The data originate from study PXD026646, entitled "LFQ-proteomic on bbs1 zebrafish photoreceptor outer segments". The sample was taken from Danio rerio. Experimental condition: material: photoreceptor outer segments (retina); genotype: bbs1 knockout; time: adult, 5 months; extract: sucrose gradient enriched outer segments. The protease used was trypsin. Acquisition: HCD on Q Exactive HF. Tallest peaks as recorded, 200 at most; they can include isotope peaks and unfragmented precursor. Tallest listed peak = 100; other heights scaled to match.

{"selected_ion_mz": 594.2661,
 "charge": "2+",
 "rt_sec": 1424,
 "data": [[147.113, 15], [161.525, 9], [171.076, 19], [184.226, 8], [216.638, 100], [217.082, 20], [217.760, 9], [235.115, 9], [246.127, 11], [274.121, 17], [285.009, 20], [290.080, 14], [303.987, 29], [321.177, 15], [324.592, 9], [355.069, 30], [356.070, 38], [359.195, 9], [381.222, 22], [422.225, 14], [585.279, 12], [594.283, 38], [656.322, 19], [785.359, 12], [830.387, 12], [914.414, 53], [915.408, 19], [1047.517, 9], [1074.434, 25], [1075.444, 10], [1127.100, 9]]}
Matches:
1. IC(cam)EEAYTSSK, very strong, 99%
PTMs: carbamidomethylation on C2
Share of listed intensity explained: 32%
Bond coverage: 8 of 9
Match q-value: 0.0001
Protein match: 2-oxoglutarate dehydrogenase-like, mitochondrial (ogdhl, E7FGK9)
Observed mass: 1186.518 Da
Fragment matches:
ion	m/z
y1	147.113
a2	246.127
b2	274.121
y3	321.177
y4	422.225
y5	585.279
y6	656.322
y7	785.359
y8	914.414
y9	1074.434
y9 isotope	1075.444